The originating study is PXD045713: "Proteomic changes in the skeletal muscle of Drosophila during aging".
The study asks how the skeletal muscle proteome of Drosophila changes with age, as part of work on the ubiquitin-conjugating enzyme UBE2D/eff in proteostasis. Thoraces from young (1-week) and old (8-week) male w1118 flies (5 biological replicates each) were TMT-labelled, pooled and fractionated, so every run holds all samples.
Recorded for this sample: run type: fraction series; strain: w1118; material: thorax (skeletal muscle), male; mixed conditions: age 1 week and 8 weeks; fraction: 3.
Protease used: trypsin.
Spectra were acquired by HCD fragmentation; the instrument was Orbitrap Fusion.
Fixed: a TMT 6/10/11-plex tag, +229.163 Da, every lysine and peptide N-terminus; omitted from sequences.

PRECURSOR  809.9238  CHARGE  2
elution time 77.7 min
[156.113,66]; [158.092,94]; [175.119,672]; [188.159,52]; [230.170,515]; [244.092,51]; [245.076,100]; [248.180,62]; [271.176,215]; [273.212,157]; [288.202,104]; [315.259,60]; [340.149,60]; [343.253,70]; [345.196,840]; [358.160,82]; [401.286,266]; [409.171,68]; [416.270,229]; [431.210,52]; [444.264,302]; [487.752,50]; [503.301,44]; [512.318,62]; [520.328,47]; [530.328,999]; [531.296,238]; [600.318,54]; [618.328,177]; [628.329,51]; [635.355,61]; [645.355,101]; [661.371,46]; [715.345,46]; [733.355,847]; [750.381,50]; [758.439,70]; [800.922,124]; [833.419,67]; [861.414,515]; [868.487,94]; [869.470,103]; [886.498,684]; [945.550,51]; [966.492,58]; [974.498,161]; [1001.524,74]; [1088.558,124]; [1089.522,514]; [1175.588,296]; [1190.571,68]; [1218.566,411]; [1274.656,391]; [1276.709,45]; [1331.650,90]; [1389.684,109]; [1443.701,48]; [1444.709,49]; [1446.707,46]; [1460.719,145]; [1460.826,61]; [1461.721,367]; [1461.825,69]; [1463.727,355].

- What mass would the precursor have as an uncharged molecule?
  1617.833 Da, i.e. (m/z − 1.00728) × 2.

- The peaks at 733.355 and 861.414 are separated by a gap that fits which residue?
  Gap of 128.059 observed, consistent with residue mass 128.059 for glutamine (Q).

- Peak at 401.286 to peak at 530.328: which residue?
  It works out to 129.042, which fits glutamate (E) (residue mass 129.043).

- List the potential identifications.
  DVSSDQLDEILR
Estimated probability: 0.99

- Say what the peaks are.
  158.092 = y1-NH3, 175.119 = y1, 230.170 = intact tag, 244.092 = int(DQ), 245.076 = int(DE), 271.176 = y2-NH3, 288.202 = y2, 340.149 = int(LDE-H2O), 345.196 = b1, 358.160 = int(LDE), 401.286 = y3, 416.270 = a2, 444.264 = b2, 503.301 = a3, 512.318 = y4-H2O, 530.328 = y4, 531.296 = b3, 600.318 = b4-H2O, 618.328 = b4, 628.329 = y5-NH3, 645.355 = y5, 715.345 = b5-H2O, 733.355 = b5, 758.439 = y6, 800.922 = precursor-H2O^2, 833.419 = a6, 861.414 = b6, 868.487 = y7-H2O, 869.470 = y7-NH3, 886.498 = y7, 974.498 = b7, 1001.524 = y8, 1088.558 = y9, 1089.522 = b8, 1175.588 = y10, 1190.571 = a9, 1218.566 = b9, 1274.656 = y11, 1331.650 = b10

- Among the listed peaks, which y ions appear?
  y1, y2, y3, y4, y5, y6, y7, y8, y9, y10 and y11.

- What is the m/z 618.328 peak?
  The peak at m/z 618.328 is b4: the first 4 residues (DVSS), charge 1+.

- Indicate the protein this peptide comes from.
  Sodium/potassium-transporting ATPase subunit alpha (Atpalpha, P13607), residues 690 to 701 (other genes whose proteins hold it: 4).